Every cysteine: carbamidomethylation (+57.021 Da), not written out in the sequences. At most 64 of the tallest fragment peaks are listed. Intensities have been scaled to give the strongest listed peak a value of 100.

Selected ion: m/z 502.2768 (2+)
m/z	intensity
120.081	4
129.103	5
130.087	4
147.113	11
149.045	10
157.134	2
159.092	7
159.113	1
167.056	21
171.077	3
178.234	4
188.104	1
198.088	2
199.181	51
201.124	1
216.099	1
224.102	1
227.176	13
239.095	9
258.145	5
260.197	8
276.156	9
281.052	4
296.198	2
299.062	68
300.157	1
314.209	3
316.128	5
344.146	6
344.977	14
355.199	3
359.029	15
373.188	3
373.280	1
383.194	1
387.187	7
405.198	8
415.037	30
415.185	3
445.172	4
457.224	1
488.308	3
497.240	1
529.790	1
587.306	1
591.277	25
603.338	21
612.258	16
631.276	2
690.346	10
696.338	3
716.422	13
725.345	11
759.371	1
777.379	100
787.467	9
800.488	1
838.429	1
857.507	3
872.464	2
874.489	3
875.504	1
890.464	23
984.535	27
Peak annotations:
ion	m/z
y(1) +K	147.11
y(2) +E	276.16
y(3) +E	405.20
y(4) +W	591.28
y(5) +V	690.35
y(6) +S	777.38
y(7) +L	890.46
b(2) +LL	227.18
b(3) +S	314.21
y(1)-H2O	129.10
y(1)-NH3	130.09
y(2)-H2O	258.15
y(3)-H2O	387.19
y(6)-H2O	759.37
b(3)-H2O	296.20
a(2)	199.18
int. LS	201.12
int. WE	316.13
int. SVW	373.19
int. WEE	445.17
Imm-W	159.09
Likeliest peptide: LLSVWEEK
Est. probability: 0.99
PTMs: none
Chemical formula: C47H74N10O14
Monoisotopic mass: 1002.5386 Da
Bond coverage: 7 of 7
Protein's organism: Trichoplusia ni
Precursor neutral mass: 1002.539 Da
Stretches of unproven order: none

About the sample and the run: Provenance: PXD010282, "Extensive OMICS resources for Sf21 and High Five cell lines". The study's record names Spodoptera frugiperda and Trichoplusia ni. Proteins were cut into peptides with trypsin. These are deconvoluted peaks, so an ion of higher charge, the precursor included, can appear at its 1+ m/z.